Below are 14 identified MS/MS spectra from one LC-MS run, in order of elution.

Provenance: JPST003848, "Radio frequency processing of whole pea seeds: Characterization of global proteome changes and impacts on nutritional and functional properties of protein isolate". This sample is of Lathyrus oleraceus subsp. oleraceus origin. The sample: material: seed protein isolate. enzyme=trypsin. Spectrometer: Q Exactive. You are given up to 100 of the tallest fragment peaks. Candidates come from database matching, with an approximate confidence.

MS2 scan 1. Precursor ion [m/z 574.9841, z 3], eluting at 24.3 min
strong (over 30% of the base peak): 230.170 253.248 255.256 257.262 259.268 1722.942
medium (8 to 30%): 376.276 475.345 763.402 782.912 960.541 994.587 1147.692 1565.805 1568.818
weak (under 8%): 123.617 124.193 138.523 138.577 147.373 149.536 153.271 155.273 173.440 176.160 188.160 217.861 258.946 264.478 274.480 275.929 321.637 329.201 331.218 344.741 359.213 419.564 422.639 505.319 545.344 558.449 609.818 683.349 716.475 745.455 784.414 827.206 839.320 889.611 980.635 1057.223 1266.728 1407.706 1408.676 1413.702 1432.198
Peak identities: y_1 +K(tmt) 376.276, y_2 +E 505.319, y_4 +EE 763.402, b_1 +(tmt)-E 359.213, b_2 +K(tmt) 716.475, b_4 +ED 960.541, b_6++ +EE 609.818, a_1 331.218, prec 1722.942, tag ion 230.170
Ranking:
  (tmt)-EK(tmt)EDEEEK(tmt) [0.90]
Formula: C65[13C]12H126N13[15N]3O27 | Precursor mass error: +0.7 ppm | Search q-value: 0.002 | Measured neutral mass: 1721.930 Da | Residues the ladder does not order: E3-D4

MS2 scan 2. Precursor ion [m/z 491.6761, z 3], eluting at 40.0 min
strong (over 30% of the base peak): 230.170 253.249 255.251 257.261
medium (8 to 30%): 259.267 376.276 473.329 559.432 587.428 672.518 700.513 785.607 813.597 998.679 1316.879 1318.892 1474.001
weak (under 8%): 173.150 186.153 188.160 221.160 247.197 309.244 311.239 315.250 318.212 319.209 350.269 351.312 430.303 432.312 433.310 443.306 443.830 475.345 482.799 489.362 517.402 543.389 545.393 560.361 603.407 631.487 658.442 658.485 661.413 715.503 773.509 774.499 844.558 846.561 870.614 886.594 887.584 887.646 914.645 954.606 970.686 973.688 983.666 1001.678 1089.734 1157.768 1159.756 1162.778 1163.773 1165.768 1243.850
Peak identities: y_1 +K(tmt) 376.276, y_2 +V 475.345, y_3 +Q 603.407, y_5 +IG 773.509, y_6 +I 886.594, b_1 +(tmt)-K(tmt) 587.428, b_2 +I 700.513, b_3 +I 813.597, b_4 +G 870.614, b_5 +Q 998.679, a_1 559.432, a_2 672.518, a_3 785.607, a_5 970.686, tag ion 230.170
Ranking:
  (tmt)-K(tmt)IIGQVK(tmt) [0.98]
Formula: C60[13C]12H128N13[15N]3O15 | Precursor mass error: +0.4 ppm | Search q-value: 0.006 | Measured neutral mass: 1472.006 Da | Residues the ladder does not order: none

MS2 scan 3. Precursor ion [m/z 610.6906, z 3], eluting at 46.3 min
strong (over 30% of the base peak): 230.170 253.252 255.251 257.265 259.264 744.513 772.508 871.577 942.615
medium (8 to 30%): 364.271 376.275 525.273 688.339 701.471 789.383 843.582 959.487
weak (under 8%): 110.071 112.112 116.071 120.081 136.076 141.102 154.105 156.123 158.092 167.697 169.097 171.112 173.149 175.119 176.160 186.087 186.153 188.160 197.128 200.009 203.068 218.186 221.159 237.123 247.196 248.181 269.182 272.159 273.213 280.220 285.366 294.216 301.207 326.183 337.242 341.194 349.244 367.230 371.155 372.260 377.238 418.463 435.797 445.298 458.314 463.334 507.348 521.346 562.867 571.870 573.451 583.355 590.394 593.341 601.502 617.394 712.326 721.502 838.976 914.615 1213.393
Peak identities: y_1 +K[+229.1629] 376.275, y_2 +C[+45.9877] 525.273, y_3 +Y 688.339, y_4 +T 789.383, y_6 +AV 959.487, b_1++ +[+229.1629]-K[+229.1629] 294.216, b_2 +N 701.471, b_3 +A 772.508, b_4 +V 871.577, b_5 +A 942.615, b_6++ +V 521.346, b_7++ +T 571.870, b_7-H2O++ 562.867, a_3 744.513, a_4 843.582, a_5 914.615, internal-AVT 272.159, immonium Y 136.076, tag ion 230.170
Ranking:
  [+229.1629]-K[+229.1629]NAVAVTYC[+45.9877]K[+229.1629] [0.90]
Measured neutral mass: 1829.050 Da

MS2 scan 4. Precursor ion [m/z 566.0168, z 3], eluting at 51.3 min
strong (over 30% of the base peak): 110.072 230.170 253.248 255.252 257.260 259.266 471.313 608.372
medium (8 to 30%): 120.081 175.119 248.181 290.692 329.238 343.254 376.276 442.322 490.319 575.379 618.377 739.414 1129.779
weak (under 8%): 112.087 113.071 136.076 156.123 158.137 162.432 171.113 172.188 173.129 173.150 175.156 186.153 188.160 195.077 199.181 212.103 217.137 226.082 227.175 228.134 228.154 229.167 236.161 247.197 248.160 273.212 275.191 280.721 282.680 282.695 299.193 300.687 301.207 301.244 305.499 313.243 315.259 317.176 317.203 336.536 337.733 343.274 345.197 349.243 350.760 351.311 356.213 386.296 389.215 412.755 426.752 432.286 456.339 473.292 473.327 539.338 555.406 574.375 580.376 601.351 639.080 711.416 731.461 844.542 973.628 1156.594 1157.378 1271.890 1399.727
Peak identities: y_1 +K(tmt) 376.276, y_2 +N 490.319, y_3 +Q 618.377, y_4 +L 731.461, y_5 +I 844.542, b_1 +(tmt)-L 343.254, b_2 +Q 471.313, b_3 +H 608.372, b_4 +M 739.414, b_5++ +I 426.752, y_2-NH3 473.292, y_3-NH3 601.351, a_1 315.259, a_3 580.376, a_4 711.416, immonium H 110.072, tag ion 230.170
Ranking:
  (tmt)-LQHMIILQNK(tmt) [0.99]
Formula: C71[13C]8H136N18[15N]2O18S | Precursor mass error: +0.9 ppm | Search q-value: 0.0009 | Measured neutral mass: 1695.029 Da | Residues the ladder does not order: none

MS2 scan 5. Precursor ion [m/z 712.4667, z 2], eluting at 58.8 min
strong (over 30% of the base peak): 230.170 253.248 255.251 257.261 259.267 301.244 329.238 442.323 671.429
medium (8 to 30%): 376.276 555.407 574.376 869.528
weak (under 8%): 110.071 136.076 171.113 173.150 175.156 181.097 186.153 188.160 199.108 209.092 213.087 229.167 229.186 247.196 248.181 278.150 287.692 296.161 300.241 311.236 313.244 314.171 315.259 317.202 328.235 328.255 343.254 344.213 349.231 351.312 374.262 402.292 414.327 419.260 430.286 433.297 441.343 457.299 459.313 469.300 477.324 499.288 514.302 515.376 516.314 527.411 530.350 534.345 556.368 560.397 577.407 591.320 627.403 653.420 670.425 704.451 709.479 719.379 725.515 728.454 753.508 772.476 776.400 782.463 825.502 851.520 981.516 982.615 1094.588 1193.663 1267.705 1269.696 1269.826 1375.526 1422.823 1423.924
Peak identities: y_1 +K(tmt) 376.276, y_2 +T 477.324, y_3 +P 574.376, y_4 +P 671.429, y_5 +T 772.476, y_6 +P 869.528, y_7 +L 982.615, b_1 +(tmt)-V 329.238, b_2 +L 442.323, b_3 +L 555.407, b_5 +PT 753.508, y_2-H2O 459.313, y_3-H2O 556.368, y_4-H2O 653.420, y_6-H2O 851.520, a_1 301.244, a_2 414.327, a_3 527.411, a_5 725.515, prec 1423.924, internal-PT-CO 171.113, internal-PT-H2O 181.097, internal-PT 199.108, internal-PTP-H2O 278.150, internal-PTP 296.161, tag ion 230.170
Ranking:
  (tmt)-VLLPTPPTK(tmt) [0.99]
Formula: C62[13C]8H120N12[15N]2O16 | Precursor mass error: -1.9 ppm | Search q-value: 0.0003 | Measured neutral mass: 1422.919 Da | Residues the ladder does not order: none

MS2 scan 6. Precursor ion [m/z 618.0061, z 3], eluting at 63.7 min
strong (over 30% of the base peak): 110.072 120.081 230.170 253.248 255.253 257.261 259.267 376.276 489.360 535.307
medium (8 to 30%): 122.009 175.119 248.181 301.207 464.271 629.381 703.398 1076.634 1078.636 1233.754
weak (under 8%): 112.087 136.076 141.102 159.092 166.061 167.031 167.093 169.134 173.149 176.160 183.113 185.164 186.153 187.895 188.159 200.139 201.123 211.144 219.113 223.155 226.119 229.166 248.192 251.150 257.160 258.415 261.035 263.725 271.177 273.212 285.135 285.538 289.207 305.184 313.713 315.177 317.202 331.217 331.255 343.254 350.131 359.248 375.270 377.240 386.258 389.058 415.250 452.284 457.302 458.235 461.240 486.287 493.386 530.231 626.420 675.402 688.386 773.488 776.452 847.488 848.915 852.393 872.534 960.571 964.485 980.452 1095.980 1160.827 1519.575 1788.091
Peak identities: y_1 +K[+229.1629] 376.276, y_2 +L 489.360, y_3 +H 626.420, y_3++ 313.713, y_4 +F 773.488, b_1 +[+229.1629]-A 301.207, b_2 +Y 464.271, b_3 +A 535.307, b_5 +PA 703.398, b_6 +C[+45.9877] 852.393, b_7 +Q 980.452, y_1-NH3 359.248, a_1 273.212, a_5 675.402, immonium H 110.072, immonium F 120.081, immonium Y 136.076, tag ion 230.170
Ranking:
  [+229.1629]-AYAPAC[+45.9877]QVFHLK[+229.1629] [0.90]
Measured neutral mass: 1850.996 Da
Another precursor seems to contribute: (tmt)-TANLFALVR, 2+, precursor 617.38. Ions: y_1 175.119, b_4 629.381, b_5 776.452, b_6 847.488, b_7 960.571

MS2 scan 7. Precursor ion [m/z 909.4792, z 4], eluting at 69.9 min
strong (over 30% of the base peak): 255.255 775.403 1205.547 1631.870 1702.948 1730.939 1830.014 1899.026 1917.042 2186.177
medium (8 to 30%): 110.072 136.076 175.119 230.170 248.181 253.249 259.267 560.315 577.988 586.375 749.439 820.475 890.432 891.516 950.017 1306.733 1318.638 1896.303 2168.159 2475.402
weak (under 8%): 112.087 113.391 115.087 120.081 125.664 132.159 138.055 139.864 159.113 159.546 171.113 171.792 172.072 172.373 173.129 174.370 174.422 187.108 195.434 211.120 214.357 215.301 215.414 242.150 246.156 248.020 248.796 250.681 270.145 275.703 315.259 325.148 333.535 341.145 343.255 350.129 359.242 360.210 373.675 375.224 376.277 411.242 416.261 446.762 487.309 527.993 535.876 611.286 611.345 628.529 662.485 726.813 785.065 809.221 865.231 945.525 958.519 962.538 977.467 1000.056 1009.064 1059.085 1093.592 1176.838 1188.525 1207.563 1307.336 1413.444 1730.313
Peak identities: y_1 +R 175.119, y_2 +A 246.156, y_3 +I 359.242, y_4 +G 416.261, y_6 +GS 560.315, y_8 +NT 775.403, y_9 +D 890.432, y_10 +S 977.467, y_13 +GGN 1205.547, y_14 +L 1318.638, b_1 +(tmt)-L 343.255, b_3 +GS 487.309, b_4 +V 586.375, b_5 +Y 749.439, b_6 +A 820.475, b_7 +A 891.516, b_11 1306.733, b_14 +PNN 1631.870, b_15 +V 1730.939, b_16 +V 1830.014, b_17 +S 1917.042, b_19++ +VT 1059.085, y_13-NH3 1188.525, b_17-H2O 1899.026, b_17-H2O++ 950.017, b_20-H2O 2186.177, b_20-H2O++ 1093.592, a_1 315.259, a_15 1702.948, internal-SV-CO 159.113, internal-LG 171.113, internal-GN 172.072, internal-SV 187.108, internal-GIA 242.150, immonium R-NH3 112.087, immonium Y 136.076, tag ion 230.170
Ranking:
  (tmt)-LGSVYAAASTRPNNVVSVTSILGGNSDNTGSGIAR [0.99]
Formula: C150[13C]4H257N46[15N]O54 | Precursor mass error: -1.0 ppm | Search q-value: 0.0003 | Measured neutral mass: 3633.888 Da | Residues the ladder does not order: G2-S3, A8-R11, P12-N14, V18-T19, S20-I21, G23-N25, N28-T29, G30-S31

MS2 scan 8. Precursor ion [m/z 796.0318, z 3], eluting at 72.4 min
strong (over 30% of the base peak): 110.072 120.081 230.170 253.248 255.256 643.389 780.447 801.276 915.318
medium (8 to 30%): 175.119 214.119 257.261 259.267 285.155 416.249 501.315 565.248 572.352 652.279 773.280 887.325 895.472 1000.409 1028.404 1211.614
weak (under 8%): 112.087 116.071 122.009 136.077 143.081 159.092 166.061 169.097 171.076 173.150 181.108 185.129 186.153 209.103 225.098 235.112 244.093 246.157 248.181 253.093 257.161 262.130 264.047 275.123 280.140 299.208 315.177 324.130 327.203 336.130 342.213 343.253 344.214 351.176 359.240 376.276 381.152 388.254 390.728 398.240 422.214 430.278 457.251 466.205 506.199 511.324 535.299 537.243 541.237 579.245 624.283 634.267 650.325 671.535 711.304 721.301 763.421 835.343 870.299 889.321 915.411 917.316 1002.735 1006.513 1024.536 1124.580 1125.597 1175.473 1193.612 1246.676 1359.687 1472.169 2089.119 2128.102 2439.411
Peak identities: y_1 +R 175.119, y_2 +A 246.157, y_3 +I 359.240, y_4 +A 430.278, y_5 +A 501.315, y_6 +A 572.352, y_7 +A 643.389, y_8 +H 780.447, y_8++ 390.728, y_9 +D 895.472, y_11 +TQ 1124.580, y_12 +S 1211.614, b_1 +[+229.1629]-W 416.249, b_2 +C[+45.9877] 565.248, b_3 +S 652.279, b_4 +C[+45.9877] 801.276, b_5 +N 915.318, b_6 +I 1028.404, b_7 +F 1175.473, y_3-NH3 342.213, y_8-NH3 763.421, y_10-NH3 1006.513, y_12-H2O 1193.612, b_3-H2O 634.267, a_1 388.254, a_3 624.283, a_4 773.280, a_5 887.325, a_6 1000.409, internal-AA 143.081, internal-HA-CO 181.108, internal-AI 185.129, internal-HA 209.103, internal-AAA 214.119, internal-DH-CO 225.098, internal-QD 244.093, internal-DH 253.093, internal-C[+45.9877]N 264.047, internal-HAA 280.140, internal-AAAA 285.155, internal-DHA 324.130, internal-AAAI 327.203, internal-HAAA 351.176, internal-QDH 381.152, immonium H 110.072, immonium R-NH3 112.087, immonium F 120.081, immonium W 159.092, tag ion 230.170
Ranking:
  [+229.1629]-WC[+45.9877]SC[+45.9877]NIFSTQDHAAAAIAR [0.90]
Measured neutral mass: 2385.074 Da

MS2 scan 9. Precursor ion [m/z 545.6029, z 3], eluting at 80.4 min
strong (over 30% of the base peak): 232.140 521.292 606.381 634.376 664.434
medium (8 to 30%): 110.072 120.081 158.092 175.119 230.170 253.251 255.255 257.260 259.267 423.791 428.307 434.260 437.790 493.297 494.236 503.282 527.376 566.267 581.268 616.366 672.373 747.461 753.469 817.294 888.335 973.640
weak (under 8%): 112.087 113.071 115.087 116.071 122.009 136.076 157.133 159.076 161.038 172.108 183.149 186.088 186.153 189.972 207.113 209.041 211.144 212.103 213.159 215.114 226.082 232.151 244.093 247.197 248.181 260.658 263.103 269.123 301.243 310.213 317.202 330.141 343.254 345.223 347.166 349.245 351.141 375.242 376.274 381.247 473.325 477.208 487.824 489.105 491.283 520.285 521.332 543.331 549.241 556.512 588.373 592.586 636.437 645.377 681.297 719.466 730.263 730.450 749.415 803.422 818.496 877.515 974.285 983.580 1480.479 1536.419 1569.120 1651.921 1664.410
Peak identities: y_1 +R 175.119, y_2 +G 232.140, y_3 +D 347.166, y_4 +F 494.236, y_5 +S 581.268, y_6 +C[+45.9877] 730.263, y_7 +S 817.294, y_8 +A 888.335, b_2 +[+229.1629]-FG 434.260, b_3 +S 521.292, b_4 +L 634.376, b_5 +L 747.461, b_6 +A 818.496, y_1-NH3 158.092, y_2-NH3 215.114, y_3-NH3 330.141, y_4-NH3 477.208, y_10-NH3++ 549.241, b_3-H2O 503.282, b_4-H2O 616.366, a_1 349.245, a_3 493.297, a_4 606.381, a_5 719.466, internal-AS 159.076, internal-FD 263.103, immonium R-NH3 112.087, immonium F 120.081, tag ion 230.170
Ranking:
  [+229.1629]-FGSLLASC[+45.9877]SFDGR [0.90]
Measured neutral mass: 1633.787 Da
Another precursor seems to contribute: (tmt)-VVVHPLVLLSIVDNYNR, 4+, precursor 545.58. Ions: b_2 428.307, b_3 527.376, y_4 566.267, b_4 664.434, y_5 681.297, b_7 973.640

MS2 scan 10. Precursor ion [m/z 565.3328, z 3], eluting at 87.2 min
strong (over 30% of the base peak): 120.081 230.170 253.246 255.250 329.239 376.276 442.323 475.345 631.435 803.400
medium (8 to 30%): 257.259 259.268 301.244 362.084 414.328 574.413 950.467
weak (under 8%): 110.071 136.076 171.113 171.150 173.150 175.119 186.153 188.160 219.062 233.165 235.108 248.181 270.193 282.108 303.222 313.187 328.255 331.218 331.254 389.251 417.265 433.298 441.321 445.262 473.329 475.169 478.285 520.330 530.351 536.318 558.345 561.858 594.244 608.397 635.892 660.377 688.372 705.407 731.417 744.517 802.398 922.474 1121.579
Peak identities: y_1 +K[+229.1629] 376.276, y_2 +V 475.345, y_3 +V 574.413, y_4 +G 631.435, y_5 +I 744.517, b_1 +[+229.1629]-V 329.239, b_2 +I 442.323, b_4 +PC[+45.9877] 688.372, b_5 +D 803.400, b_6 +F 950.467, a_1 301.244, a_2 414.328, a_4 660.377, a_6 922.474, internal-IG 171.113, internal-PC[+45.9877]D 362.084, internal-IPC[+45.9877]D 475.169, immonium F 120.081, tag ion 230.170
Ranking:
  [+229.1629]-VIPC[+45.9877]DFIGVVK[+229.1629] [0.90]
Measured neutral mass: 1692.977 Da

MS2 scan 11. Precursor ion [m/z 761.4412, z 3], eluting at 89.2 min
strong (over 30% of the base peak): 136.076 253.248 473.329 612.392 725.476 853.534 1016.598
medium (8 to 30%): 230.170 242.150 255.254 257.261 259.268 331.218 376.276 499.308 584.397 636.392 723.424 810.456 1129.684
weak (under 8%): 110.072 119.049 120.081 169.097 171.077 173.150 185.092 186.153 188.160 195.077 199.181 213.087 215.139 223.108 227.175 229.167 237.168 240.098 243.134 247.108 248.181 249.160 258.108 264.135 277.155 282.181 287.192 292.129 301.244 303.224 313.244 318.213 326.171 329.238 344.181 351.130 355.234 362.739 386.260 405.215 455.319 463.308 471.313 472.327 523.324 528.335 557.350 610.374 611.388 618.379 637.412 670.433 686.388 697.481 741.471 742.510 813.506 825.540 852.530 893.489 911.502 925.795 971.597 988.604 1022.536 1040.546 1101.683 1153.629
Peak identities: y_1 +K(tmt) 376.276, y_2 +P 473.329, y_2++ 237.168, y_3 +Y 636.392, y_4 +S 723.424, y_5 +S 810.456, y_6 +T 911.502, y_7 +E 1040.546, y_8 +L 1153.629, b_1 +(tmt)-T 331.218, b_3 +PA 499.308, b_4 +L 612.392, b_5 +L 725.476, b_6 +Q 853.534, b_7 +Y 1016.598, b_8 +I 1129.684, y_2-H2O 455.319, y_3-H2O 618.379, y_6-H2O 893.489, y_7-H2O 1022.536, a_1 303.224, a_3 471.313, a_4 584.397, a_5 697.481, a_6 825.540, a_7 988.604, a_8 1101.683, internal-PA 169.097, internal-LL-CO 199.181, internal-LE-CO 215.139, internal-LL 227.175, internal-LQ 242.150, internal-LE 243.134, internal-YI-CO 249.160, internal-QY-CO 264.135, internal-YI 277.155, internal-PAL 282.181, internal-QY 292.129, internal-LET-H2O 326.171, internal-LET 344.181, internal-LLQ 355.234, internal-LQY 405.215, internal-PALLQ 523.324, internal-PALLQY 686.388, immonium Y 136.076, tag ion 230.170
Ranking:
  (tmt)-TPALLQYILETSSYPK(tmt) [0.99]
Formula: C101[13C]8H174N20[15N]2O30 | Precursor mass error: +1.9 ppm | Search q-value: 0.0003 | Measured neutral mass: 2281.302 Da | Residues the ladder does not order: P2-A3

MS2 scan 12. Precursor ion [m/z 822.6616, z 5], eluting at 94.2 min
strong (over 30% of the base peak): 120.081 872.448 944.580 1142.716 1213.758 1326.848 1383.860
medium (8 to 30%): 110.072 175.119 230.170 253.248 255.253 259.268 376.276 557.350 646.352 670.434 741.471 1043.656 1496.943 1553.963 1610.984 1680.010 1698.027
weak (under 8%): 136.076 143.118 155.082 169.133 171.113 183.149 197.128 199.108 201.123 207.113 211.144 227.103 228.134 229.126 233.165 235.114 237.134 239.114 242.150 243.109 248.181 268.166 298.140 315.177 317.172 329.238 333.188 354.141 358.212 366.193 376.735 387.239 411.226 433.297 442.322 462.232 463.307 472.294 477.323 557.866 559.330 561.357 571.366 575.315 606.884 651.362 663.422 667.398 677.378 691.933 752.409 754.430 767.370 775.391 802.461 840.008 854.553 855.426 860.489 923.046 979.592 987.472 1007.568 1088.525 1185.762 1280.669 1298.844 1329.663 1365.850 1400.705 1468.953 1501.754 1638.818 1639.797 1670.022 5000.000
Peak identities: y_1 +R 175.119, y_3 +SA 333.188, y_4 +E 462.232, y_5 +I 575.315, y_6 +A 646.352, y_7 +E 775.391, y_8 +P 872.448, y_9 +D 987.472, y_10 +T 1088.525, y_12 +LQ 1329.663, y_13 +A 1400.705, y_14 +T 1501.754, y_15 +H 1638.818, b_2 +(tmt)-EL 472.294, b_4 +K(tmt)D 944.580, b_5 +V 1043.656, b_6 +V 1142.716, b_7 +A 1213.758, b_8 +I 1326.848, b_9 +G 1383.860, b_10 +I 1496.943, b_11 +G 1553.963, b_12 +G 1610.984, b_13 +S 1698.027, b_14++ +F 923.046, b_15++ +L 979.592, y_2-NH3 229.126, y_3-H2O 315.177, y_8-NH3 855.426, b_9-H2O 1365.850, b_13-H2O 1680.010, a_7 1185.762, a_8 1298.844, a_10 1468.953, a_13 1670.022, internal-VA-CO 143.118, internal-GP 155.082, internal-VA 171.113, internal-PL-CO 183.149, internal-PE-CO 199.108, internal-PL 211.144, internal-PE 227.103, internal-GIG 228.134, internal-VH 237.134, internal-HT 239.114, internal-LQ 242.150, internal-LGP 268.166, internal-PEA 298.140, internal-PLF 358.212, internal-PEAI 411.226, immonium H 110.072, immonium F 120.081, tag ion 230.170
Ranking:
  (tmt)-ELK(tmt)DVVAIGIGGSFLGPLFVHTALQTDPEAIESAR [0.99]
Formula: C181[13C]8H304N44[15N]2O55 | Precursor mass error: +2.5 ppm | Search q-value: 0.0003 | Measured neutral mass: 4108.272 Da | Residues the ladder does not order: E1-L2, K3-D4, G16-V20, L24-Q25, S33-A34

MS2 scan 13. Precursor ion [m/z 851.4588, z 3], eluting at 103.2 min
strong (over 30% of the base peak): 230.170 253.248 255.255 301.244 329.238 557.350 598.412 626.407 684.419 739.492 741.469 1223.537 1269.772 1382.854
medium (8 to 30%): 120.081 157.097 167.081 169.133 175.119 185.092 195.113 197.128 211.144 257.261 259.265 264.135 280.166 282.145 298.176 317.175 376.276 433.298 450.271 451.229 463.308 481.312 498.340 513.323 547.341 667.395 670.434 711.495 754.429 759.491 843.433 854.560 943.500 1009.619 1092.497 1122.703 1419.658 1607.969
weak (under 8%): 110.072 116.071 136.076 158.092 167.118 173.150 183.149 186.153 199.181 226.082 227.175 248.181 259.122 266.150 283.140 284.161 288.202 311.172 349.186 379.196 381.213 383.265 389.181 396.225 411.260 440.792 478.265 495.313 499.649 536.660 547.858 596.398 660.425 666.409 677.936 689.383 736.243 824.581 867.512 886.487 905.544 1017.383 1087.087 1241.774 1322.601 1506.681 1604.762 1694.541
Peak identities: y_1 +R 175.119, y_2 +L 288.202, y_4 +PL 498.340, y_5 +W 684.419, y_8 +GSD 943.500, y_9 +C[+45.9877] 1092.497, y_10 +M 1223.537, y_11 +V 1322.601, y_12 +P 1419.658, y_13 +S 1506.681, b_1 +[+229.1629]-V 329.238, b_3 +PS 513.323, b_4 +L 626.407, b_5 +L 739.492, y_1-NH3 158.092, y_4-NH3 481.312, y_5-NH3 667.395, b_3-H2O 495.313, a_1 301.244, a_4 598.412, a_5 711.495, internal-PPS-H2O 264.135, internal-SPV-H2O 266.150, internal-PSL-H2O 280.166, internal-PPS 282.145, internal-SPV 284.161, internal-PSL 298.176, internal-PPSP 379.196, internal-PSPV 381.213, internal-PSLL 411.260, internal-PPSPV 478.265, tag ion 230.170
Ranking:
  [+229.1629]-VPSLLIPPSPVMC[+45.9877]GSDWPLLR [0.90]
Measured neutral mass: 2551.355 Da

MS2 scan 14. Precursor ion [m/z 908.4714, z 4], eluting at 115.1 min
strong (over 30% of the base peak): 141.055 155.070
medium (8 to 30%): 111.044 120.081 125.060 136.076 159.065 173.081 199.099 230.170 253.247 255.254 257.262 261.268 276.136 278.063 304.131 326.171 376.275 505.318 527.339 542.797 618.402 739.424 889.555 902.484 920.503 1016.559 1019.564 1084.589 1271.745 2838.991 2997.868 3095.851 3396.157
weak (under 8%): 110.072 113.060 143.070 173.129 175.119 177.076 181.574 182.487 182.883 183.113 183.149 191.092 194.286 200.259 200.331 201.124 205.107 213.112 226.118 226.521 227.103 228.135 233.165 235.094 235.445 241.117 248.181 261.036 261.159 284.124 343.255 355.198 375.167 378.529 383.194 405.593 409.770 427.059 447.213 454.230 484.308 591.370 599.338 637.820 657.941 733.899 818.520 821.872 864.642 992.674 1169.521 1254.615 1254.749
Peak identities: y_1 +K[+229.1629] 376.275, y_2 +E 505.318, y_3 +L 618.402, y_5 +SI 818.520, y_5++ 409.770, y_6 +A 889.555, y_10 1271.745, b_1 +[+229.1629]-L 343.255, b_3 +PS 527.339, b_5 +PD 739.424, b_6 +Y 902.484, b_8-H2O 1084.589, internal-GVA 228.135, internal-PEG 284.124, internal-VPE 326.171, internal-VPEG 383.194, internal-C[+45.9877]QC[+45.9877] 427.059, internal-PEGVA 454.230, immonium F 120.081, immonium Y 136.076, tag ion 230.170
Ranking:
  [+229.1629]-LPSPDYLSIC[+45.9877]QC[+45.9877]LMFLDVPEGVASILEK[+229.1629] [0.90]
Measured neutral mass: 3629.856 Da